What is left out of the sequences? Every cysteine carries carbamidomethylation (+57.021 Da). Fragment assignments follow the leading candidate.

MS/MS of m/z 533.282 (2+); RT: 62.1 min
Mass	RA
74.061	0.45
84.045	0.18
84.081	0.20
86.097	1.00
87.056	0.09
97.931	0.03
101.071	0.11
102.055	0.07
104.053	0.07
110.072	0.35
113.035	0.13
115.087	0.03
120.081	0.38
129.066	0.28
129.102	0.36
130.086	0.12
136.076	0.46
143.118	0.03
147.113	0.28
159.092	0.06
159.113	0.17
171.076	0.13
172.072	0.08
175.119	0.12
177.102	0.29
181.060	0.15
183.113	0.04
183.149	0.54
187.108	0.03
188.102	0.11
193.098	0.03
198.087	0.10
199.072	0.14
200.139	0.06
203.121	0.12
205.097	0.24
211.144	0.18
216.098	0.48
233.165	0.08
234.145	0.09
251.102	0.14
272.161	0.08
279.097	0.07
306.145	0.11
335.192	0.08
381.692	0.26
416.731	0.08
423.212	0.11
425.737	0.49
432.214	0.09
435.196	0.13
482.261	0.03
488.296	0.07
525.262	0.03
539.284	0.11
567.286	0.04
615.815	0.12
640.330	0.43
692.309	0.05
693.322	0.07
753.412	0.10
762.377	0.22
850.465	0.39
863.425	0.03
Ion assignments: 86.097: imm(L/I); 183.149: PI-CO internal; 425.737: y8++; 216.098: b2; 74.061: a1; 640.330: y6; 850.465: y8; 120.081: imm(F); 129.102: y1-H2O; 177.102: GF-CO internal; 147.113: y1; 205.097: GF internal; 84.081: imm(K-NH3); 211.144: PI internal; 199.072: b2-NH3; 130.086: y1-NH3; 188.102: a2; 306.145: TGF internal; 539.284: y5; 753.412: y7; 198.087: b2-H2O; 87.056: imm(N); 234.145: y2; 335.192: y3; 272.161: ITG internal; 416.731: y8-H2O++; 482.261: y4
Top hit: TNPITGFTSK 99%
Mods: none
Elemental formula: C47H76N12O16
Calculated mass: 1064.5502 Da
Matched intensity: 62%
Bond coverage: 8 of 9
Protein match: Cytochrome c oxidase subunit 4 (NEMVEDRAFT_v1g240152, A7RRF4)
Position in protein: 129-138
Taxon: Nematostella vectensis
Stretches of unproven order: T1-N2

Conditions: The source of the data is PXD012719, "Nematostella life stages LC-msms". Source organism: Nematostella vectensis. Enzyme: trypsin. Instrument = Q Exactive; fragmentation = HCD.